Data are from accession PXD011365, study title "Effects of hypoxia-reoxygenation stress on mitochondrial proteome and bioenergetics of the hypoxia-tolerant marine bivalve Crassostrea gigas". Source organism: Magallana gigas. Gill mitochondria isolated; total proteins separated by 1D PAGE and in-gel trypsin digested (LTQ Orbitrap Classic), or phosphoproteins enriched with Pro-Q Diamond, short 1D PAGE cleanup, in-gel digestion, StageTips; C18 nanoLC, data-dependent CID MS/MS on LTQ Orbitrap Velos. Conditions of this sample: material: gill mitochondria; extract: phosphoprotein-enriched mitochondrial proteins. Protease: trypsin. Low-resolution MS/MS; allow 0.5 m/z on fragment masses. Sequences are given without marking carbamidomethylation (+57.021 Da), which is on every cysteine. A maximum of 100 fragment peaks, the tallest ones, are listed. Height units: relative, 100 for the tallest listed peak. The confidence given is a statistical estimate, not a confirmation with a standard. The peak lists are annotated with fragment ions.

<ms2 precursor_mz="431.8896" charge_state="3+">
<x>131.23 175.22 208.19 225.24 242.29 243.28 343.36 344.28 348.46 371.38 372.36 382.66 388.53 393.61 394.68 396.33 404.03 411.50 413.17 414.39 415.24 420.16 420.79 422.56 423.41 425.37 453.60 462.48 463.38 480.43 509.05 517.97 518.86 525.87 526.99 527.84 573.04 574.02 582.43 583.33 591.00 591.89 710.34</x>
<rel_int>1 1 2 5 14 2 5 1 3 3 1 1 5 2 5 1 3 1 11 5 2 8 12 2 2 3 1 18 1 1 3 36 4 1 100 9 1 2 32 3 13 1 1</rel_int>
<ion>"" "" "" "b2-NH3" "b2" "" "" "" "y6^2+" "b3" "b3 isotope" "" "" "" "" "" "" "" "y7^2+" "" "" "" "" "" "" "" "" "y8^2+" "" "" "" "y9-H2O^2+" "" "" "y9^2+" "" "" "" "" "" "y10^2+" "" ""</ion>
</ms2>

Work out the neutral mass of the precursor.
By the relation M = (m/z − 1.00728) × 3, M is 1292.647 Da.

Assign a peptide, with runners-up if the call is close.
LQEVETNHPAR (confidence 99%)

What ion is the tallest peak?
The peak at m/z 526.99 comes from y9^2+, that is, the last 9 residues (EVETNHPAR), charge 2+.

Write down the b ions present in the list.
b2 and b3.

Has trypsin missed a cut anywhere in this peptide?
No missed sites.

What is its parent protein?
Villin-1 (CGI_10025594, K1RGK4), residues 611 to 621 (other genes whose proteins hold it: 1).